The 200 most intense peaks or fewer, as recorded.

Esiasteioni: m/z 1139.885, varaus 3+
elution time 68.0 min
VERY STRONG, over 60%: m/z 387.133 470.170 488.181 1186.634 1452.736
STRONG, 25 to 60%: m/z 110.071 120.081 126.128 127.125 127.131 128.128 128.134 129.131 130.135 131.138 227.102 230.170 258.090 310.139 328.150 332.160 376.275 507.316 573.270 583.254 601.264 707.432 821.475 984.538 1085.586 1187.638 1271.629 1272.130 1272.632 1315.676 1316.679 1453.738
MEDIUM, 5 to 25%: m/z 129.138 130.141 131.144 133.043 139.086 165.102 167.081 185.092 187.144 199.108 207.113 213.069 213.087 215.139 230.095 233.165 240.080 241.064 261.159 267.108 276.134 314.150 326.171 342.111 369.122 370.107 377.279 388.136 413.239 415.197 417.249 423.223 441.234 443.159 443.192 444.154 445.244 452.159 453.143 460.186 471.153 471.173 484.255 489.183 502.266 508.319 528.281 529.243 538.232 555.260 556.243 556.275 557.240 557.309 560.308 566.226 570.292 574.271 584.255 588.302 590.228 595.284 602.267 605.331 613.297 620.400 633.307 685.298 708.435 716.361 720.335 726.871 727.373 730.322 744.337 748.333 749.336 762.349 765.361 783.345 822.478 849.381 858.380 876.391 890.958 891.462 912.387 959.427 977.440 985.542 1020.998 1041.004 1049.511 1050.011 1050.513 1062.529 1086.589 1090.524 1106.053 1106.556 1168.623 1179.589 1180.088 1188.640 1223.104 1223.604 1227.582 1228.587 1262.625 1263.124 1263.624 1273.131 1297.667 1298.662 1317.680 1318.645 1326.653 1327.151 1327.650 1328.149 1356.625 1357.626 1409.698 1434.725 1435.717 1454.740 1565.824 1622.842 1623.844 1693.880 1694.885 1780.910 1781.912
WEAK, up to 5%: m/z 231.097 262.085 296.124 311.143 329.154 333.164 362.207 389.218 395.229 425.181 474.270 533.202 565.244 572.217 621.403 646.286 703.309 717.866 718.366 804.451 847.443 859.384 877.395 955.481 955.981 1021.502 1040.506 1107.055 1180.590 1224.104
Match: C[+57.0215]PETLFQPSFIGMESAGIHETTYNSIMK[+229.1629], 99%
Chemical formula: C148[13C]4H234N35[15N]O47S3 | Theoretical neutral mass: 3416.6294 Da | Intensity explained: 84% | Cleavages seen: 26 of 27
Fragment annotation: b3 at 387.133, b4-H2O at 470.170, y8 at 1186.634, y10 at 1452.736, b4 at 488.181, y2 at 507.316, y9 at 1315.676, y21(2+) iso1 at 1272.130, y1 at 376.275, F immonium at 120.081, y5 at 821.475, PET-H2O internal at 310.139, b5-H2O at 583.254, y21(2+) at 1271.629, y10 iso1 at 1453.738, tag reporter at 131.138, PET internal at 328.150, y7 at 1085.586, y6 at 984.538, b2 at 258.090, y4 at 707.432, tag reporter at 126.128, y21(2+) iso2 at 1272.632, y8 iso1 at 1187.638, b5 at 601.264, PSF internal at 332.160, a5 at 573.270, tag reporter at 129.131, tag ion at 230.170, y9 iso1 at 1316.679, tag reporter at 130.135, H immonium at 110.071, tag reporter at 128.134, tag reporter at 127.125, tag reporter at 127.131, tag reporter at 128.128, PE internal at 227.102, a1 at 133.043, y3 at 620.400, PSF-H2O internal at 314.150, tag reporter at 129.138, tag reporter at 131.144, FQ internal at 276.134, y10(2+) at 726.871, y12 at 1622.842, y22-NH3(2+) iso1 at 1327.650, b6 at 748.333, y17(2+) at 1049.511, y17(2+) iso1 at 1050.011, y22-NH3(2+) at 1327.151, y7 iso1 at 1086.589, tag reporter at 130.141, PS-H2O internal at 167.081, PS internal at 185.092, y21-H2O(2+) iso1 at 1263.124, a2 at 230.095, y6 iso1 at 985.542, PETL internal at 441.234, a4 at 460.186, y5 iso1 at 822.478, y12 iso1 at 1623.844, b4 iso1 at 489.183, b3 iso1 at 388.136, b7 at 876.391, b6-H2O at 730.322, y10(2+) iso1 at 727.373, PSFI internal at 445.244, y10 iso2 at 1454.740, HE internal at 267.108, y21-H2O(2+) iso2 at 1263.624, a6 at 720.335, b3-H2O at 369.122, TL internal at 215.139, b4-H2O iso1 at 471.173, y22-H2O(2+) at 1326.653, y18(2+) iso1 at 1106.556, LF-CO internal at 233.165, ET-H2O internal at 213.087, y2 iso1 at 508.319, y21-H2O(2+) at 1262.625, y14(2+) at 890.958, y4 iso1 at 708.435, y14 at 1780.910, TL-CO internal at 187.144, y9 iso2 at 1317.680, y22-NH3(2+) iso2 at 1328.149, y21(2+) iso3 at 1273.131, y19(2+) iso1 at 1180.088, y17(2+) iso2 at 1050.513, y8 iso2 at 1188.640, PETLF internal at 588.302, b5 iso1 at 602.267, y9-H2O at 1297.667, PSFIG internal at 502.266, b7-H2O at 858.380, y18(2+) at 1106.053, b2-H2O at 240.080, b5-H2O iso1 at 584.255, y20(2+) iso1 at 1223.604, y13 at 1693.880, PSFIGM internal at 633.307, PE-CO internal at 199.108, y14 iso1 at 1781.912, y17-NH3(2+) at 1041.004, y10-NH3 at 1435.717, y6-NH3(2+) at 484.255, y14(2+) iso1 at 891.462, a5 iso1 at 574.271, y9-H2O iso1 at 1298.662, PETLFQ internal at 716.361, y13 iso1 at 1694.885, LF internal at 261.159, y16(2+) at 1020.998, b6 iso1 at 749.336, y20(2+) at 1223.104, y19(2+) at 1179.589, y10-H2O at 1434.725, y11 at 1565.824, y1 iso1 at 377.279, y8-H2O at 1168.623, y10-H2O(2+) at 717.866, ET internal at 231.097, b7-H2O iso1 at 859.384, b7 iso1 at 877.395, y18(2+) iso2 at 1107.055, y5-NH3 at 804.451, y15(2+) at 955.481, y15(2+) iso1 at 955.981, y16(2+) iso1 at 1021.502, y13(2+) at 847.443, y3 iso1 at 621.403, LFQ internal at 389.218, y20(2+) iso2 at 1224.104, y17-H2O(2+) at 1040.506, PET-H2O internal iso1 at 311.143, TLF internal at 362.207, y10-H2O(2+) iso1 at 718.366, y19(2+) iso2 at 1180.590, PSF internal iso1 at 333.164, PET internal iso1 at 329.154

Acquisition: Material from Mus musculus was analysed. Tissue lysis in RIPA, acetone precipitation, trypsin digestion, TMT11plex labelling, ZIC-HILIC glycopeptide enrichment; Vanquish Neo nanoLC, Orbitrap Exploris 240, DDA stepped HCD. Conditions of this sample: strain: C57BL/6N; sex: male and female mixed in TMT set. The protease used was trypsin. Instrument used: Orbitrap Exploris 240. Fragmentation used: HCD.